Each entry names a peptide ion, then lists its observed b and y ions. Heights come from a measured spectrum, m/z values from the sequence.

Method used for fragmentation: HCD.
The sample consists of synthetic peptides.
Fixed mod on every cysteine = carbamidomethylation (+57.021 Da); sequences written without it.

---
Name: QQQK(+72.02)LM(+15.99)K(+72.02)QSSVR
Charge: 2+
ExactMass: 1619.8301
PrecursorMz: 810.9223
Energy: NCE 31
masses: [175.119, 257.124, 274.187, 361.219, 448.251, 518.776, 576.310, 618.834, 776.426, 845.419, 923.461, 1036.546, 1045.535, 1173.593, 1236.662, 1364.720]
heights: [100, 32, 14, 30, 62, 9, 32, 6, 72, 7, 52, 80, 4, 15, 15, 46]
assignment: ["y(1)", "b(2)", "y(2)", "y(3)", "y(4)", "y(8)^2", "y(5)", "y(9)^2", "y(6)", "b(6)", "y(7)", "y(8)", "b(7)", "b(8)", "y(9)", "y(10)"]

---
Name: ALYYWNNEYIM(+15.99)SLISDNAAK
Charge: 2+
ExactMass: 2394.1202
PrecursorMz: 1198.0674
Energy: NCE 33
masses: [147.113, 185.128, 218.150, 289.187, 348.192, 403.230, 511.255, 518.257, 605.289, 697.334, 718.373, 831.457, 918.489, 1065.525, 1178.609, 1341.672, 1584.757]
heights: [28, 43, 25, 16, 96, 40, 12, 28, 100, 14, 40, 24, 39, 40, 27, 32, 15]
assignment: ["y(1)", "b(2)", "y(2)", "y(3)", "b(3)", "y(4)", "b(4)", "y(5)", "y(6)", "b(5)", "y(7)", "y(8)", "y(9)", "y(10)", "y(11)", "y(12)", "y(14)"]

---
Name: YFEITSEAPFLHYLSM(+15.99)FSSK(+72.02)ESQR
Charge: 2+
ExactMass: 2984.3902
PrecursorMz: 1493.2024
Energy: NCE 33
masses: [175.119, 303.178, 311.139, 390.210, 440.182, 519.252, 553.266, 654.313, 719.368, 741.345, 806.400, 844.391, 870.388, 893.432, 941.425, 1022.993, 1038.478, 1040.501, 1166.549, 1274.568, 1387.652, 1435.689, 1550.716, 1598.753, 1687.774, 1711.837]
heights: [25, 10, 69, 36, 100, 14, 20, 10, 14, 7, 32, 5, 7, 26, 6, 5, 8, 24, 5, 18, 16, 16, 17, 7, 16, 8]
assignment: ["y(1)", "y(2)", "b(2)", "y(3)", "b(3)", "y(4)", "b(4)", "b(5)", "y(5)", "b(6)", "y(6)", "y(13)^2", "b(7)", "y(7)", "b(8)", "y(16)^2", "b(9)", "y(8)", "y(19)^2", "y(10)", "y(11)", "b(12)", "y(12)", "b(13)", "y(13)", "b(14)"]

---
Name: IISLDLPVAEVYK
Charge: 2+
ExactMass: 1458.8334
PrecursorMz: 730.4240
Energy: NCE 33
masses: [147.113, 227.175, 310.176, 314.207, 403.226, 409.245, 538.287, 542.318, 609.324, 708.393, 805.445, 918.529, 1033.556, 1146.641, 1233.672, 1346.757]
heights: [7, 51, 11, 27, 4, 12, 12, 10, 18, 4, 100, 28, 36, 14, 81, 5]
assignment: ["y(1)", "b(2)", "y(2)", "b(3)", "y(7)^2", "y(3)", "y(4)", "b(5)", "y(5)", "y(6)", "y(7)", "y(8)", "y(9)", "y(10)", "y(11)", "y(12)"]

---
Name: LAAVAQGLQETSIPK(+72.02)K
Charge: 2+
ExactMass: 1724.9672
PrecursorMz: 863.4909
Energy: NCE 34
masses: [147.113, 185.128, 256.166, 355.234, 611.351, 1082.584, 1282.700]
heights: [56, 24, 14, 21, 21, 66, 100]
assignment: ["y(1)", "b(2)", "b(3)", "b(4)", "b(7)", "b(11)", "b(13)"]

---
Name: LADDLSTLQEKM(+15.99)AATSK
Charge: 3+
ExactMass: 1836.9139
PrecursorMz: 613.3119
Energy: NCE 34
masses: [147.113, 185.128, 234.145, 376.702, 406.230, 441.223, 477.267, 528.266, 716.346, 752.372, 802.895, 846.411, 881.440, 957.489, 1086.531]
heights: [66, 7, 77, 24, 75, 7, 86, 26, 30, 14, 56, 8, 100, 12, 8]
assignment: ["y(1)", "b(2)", "y(2)", "y(7)^2", "y(4)", "y(8)^2", "y(5)", "b(5)", "b(7)", "b(14)^2", "b(15)^2", "b(16)^2", "y(8)", "b(9)", "b(10)"]

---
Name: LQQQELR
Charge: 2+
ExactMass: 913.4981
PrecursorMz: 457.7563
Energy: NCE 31
masses: [175.119, 242.150, 273.156, 288.203, 337.185, 370.208, 401.214, 417.246, 498.267, 545.304, 627.310, 673.363, 740.394, 801.421]
heights: [20, 38, 1, 23, 1, 4, 6, 12, 1, 28, 1, 100, 1, 15]
assignment: ["y(1)", "b(2)", "y(4)^2", "y(2)", "y(5)^2", "b(3)", "y(6)^2", "y(3)", "b(4)", "y(4)", "b(5)", "y(5)", "b(6)", "y(6)"]

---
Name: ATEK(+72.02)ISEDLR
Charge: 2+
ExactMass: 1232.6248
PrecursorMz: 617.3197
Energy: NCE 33
masses: [173.092, 175.119, 288.203, 302.135, 366.698, 403.230, 416.208, 466.756, 502.251, 532.273, 581.801, 619.305, 732.389, 932.505, 1061.547, 1162.595]
heights: [10, 18, 100, 2, 1, 11, 9, 4, 11, 9, 2, 92, 81, 41, 31, 2]
assignment: ["b(2)", "y(1)", "y(2)", "b(3)", "y(6)^2", "y(3)", "b(7)^2", "y(7)^2", "b(4)", "y(4)", "y(9)^2", "y(5)", "y(6)", "y(7)", "y(8)", "y(9)"]

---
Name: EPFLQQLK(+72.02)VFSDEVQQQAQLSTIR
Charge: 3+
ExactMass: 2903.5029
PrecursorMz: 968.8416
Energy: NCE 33
masses: [175.119, 227.103, 288.203, 389.251, 476.283, 528.790, 578.324, 589.367, 717.425, 788.462, 856.456, 916.521, 1044.580, 1056.572, 1155.641, 1172.638, 1209.635, 1271.707, 1302.709, 1602.808, 1732.879]
heights: [42, 6, 21, 39, 89, 13, 11, 55, 56, 89, 33, 81, 81, 52, 80, 100, 20, 18, 19, 11, 7]
assignment: ["y(1)", "b(2)", "y(2)", "y(3)", "y(4)", "b(8)^2", "b(9)^2", "y(5)", "y(6)", "y(7)", "b(7)", "y(8)", "y(9)", "b(8)", "b(9)", "y(10)", "y(20)^2", "y(11)", "b(10)", "y(14)", "b(14)"]

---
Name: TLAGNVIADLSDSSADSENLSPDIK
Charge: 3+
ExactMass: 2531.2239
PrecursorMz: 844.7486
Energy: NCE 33
masses: [147.113, 215.139, 260.197, 286.176, 472.277, 556.309, 559.309, 672.393, 740.430, 786.436, 855.457, 915.478, 968.541, 1002.510, 1117.537, 1188.574, 1564.697]
heights: [34, 32, 53, 12, 100, 40, 60, 14, 8, 29, 23, 16, 15, 25, 37, 16, 15]
assignment: ["y(1)", "b(2)", "y(2)", "b(3)", "y(4)", "b(6)", "y(5)", "y(6)", "b(8)", "y(7)", "b(9)", "y(8)", "b(10)", "y(9)", "y(10)", "y(11)", "y(15)"]

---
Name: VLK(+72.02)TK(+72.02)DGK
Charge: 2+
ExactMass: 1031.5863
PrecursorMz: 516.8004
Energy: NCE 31
masses: [147.113, 204.134, 213.160, 310.666, 319.161, 357.723, 410.724, 413.276, 443.748, 467.266, 514.324, 519.277, 620.325, 714.440, 820.441, 829.467, 886.488, 933.525]
heights: [14, 25, 30, 1, 16, 1, 22, 16, 1, 32, 1, 20, 64, 1, 100, 1, 1, 23]
assignment: ["y(1)", "y(2)", "b(2)", "y(5)^2", "y(3)", "b(5)^2", "y(6)^2", "b(3)", "b(7)^2", "y(7)^2", "b(4)", "y(4)", "y(5)", "b(5)", "y(6)", "b(6)", "b(7)", "y(7)"]

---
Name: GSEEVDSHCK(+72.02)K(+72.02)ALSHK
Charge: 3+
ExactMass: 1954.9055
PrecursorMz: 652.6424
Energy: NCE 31
masses: [145.061, 147.113, 274.103, 284.172, 371.204, 378.224, 403.146, 484.288, 501.185, 502.214, 555.325, 755.441, 841.332, 949.949, 955.557, 1585.716]
heights: [100, 73, 39, 51, 35, 19, 86, 25, 6, 6, 60, 27, 3, 17, 22, 4]
assignment: ["b(2)", "y(1)", "b(3)", "y(2)", "y(3)", "y(6)^2", "b(4)", "y(4)", "b(9)^2", "b(5)", "y(5)", "y(6)", "b(8)", "y(15)^2", "y(7)", "b(13)"]

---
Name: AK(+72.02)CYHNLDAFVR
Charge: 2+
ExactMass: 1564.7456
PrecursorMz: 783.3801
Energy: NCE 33
masses: [175.119, 272.160, 486.257, 492.293, 607.320, 720.404, 834.447, 971.506, 1134.569]
heights: [53, 64, 21, 100, 25, 36, 79, 88, 74]
assignment: ["y(1)", "b(2)", "y(8)^2", "y(4)", "y(5)", "y(6)", "y(7)", "y(8)", "y(9)"]

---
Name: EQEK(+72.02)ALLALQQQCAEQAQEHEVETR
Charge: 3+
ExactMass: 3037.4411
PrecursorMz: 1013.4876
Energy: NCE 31
masses: [175.119, 258.108, 276.167, 385.693, 387.151, 405.209, 450.215, 504.278, 549.762, 587.267, 633.320, 658.304, 678.313, 713.831, 770.379, 771.388, 884.472, 899.422, 921.905, 955.509, 985.935, 1027.480, 1068.594, 1077.995, 1098.517, 1191.079, 1196.652, 1226.576, 1226.598, 1355.619, 1426.656]
heights: [23, 67, 46, 7, 45, 49, 3, 37, 13, 28, 26, 34, 2, 31, 36, 44, 37, 32, 4, 34, 2, 18, 6, 14, 21, 4, 3, 100, 2, 5, 13]
assignment: ["y(1)", "b(2)", "y(2)", "y(6)^2", "b(3)", "y(3)", "y(7)^2", "y(4)", "y(9)^2", "b(4)", "y(5)", "b(5)", "y(11)^2", "y(12)^2", "y(6)", "b(6)", "b(7)", "y(7)", "y(15)^2", "b(8)", "y(16)^2", "y(8)", "b(9)", "y(18)^2", "y(9)", "y(20)^2", "b(10)", "y(10)", "y(21)^2", "y(11)", "y(12)"]